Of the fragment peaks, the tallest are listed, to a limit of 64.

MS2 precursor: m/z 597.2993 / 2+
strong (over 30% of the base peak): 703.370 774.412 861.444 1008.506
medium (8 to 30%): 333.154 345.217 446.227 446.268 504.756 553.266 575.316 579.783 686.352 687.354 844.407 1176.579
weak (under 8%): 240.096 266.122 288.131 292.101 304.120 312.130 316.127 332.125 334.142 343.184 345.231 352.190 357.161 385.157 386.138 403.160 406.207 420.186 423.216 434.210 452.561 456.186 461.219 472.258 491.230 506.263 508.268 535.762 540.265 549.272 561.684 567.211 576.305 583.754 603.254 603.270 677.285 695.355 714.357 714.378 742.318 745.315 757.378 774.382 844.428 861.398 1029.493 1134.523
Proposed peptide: ANFSAQETLGR, probability 99%
Molecular formula: C50H80N16O18
Calculated mass: 1192.5836 Da
Matched intensity: 65%
Bonds covered: 7 of 10
Protein: SusC-like TonB-dependent receptor (Fjoh_0403, A5FMY7)
Protein's organism: Flavobacterium johnsoniae
Termini: one end was not made by the enzyme
Peak identities:
- y3+, 345.231
- y4+, 446.268
- y5+, 575.316
- y6+, 703.370
- y6++, 352.190
- y7+, 774.412
- y8+, 861.444
- y9+, 1008.506
- y9++, 504.756
- b3+, 333.154
- b4+, 420.186
- b5+, 491.230
- y6-NH3+, 686.352
- y6-H2O++, 343.184
- y7-NH3+, 757.378
- y8-NH3+, 844.407
- y10-NH3++, 553.266
- b3-NH3+, 316.127
- b4-NH3+, 403.160

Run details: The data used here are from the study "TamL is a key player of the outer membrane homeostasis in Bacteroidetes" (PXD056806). Species: Flavobacterium johnsoniae. Cleaved with trypsin. These spectra were measured on timsTOF Pro.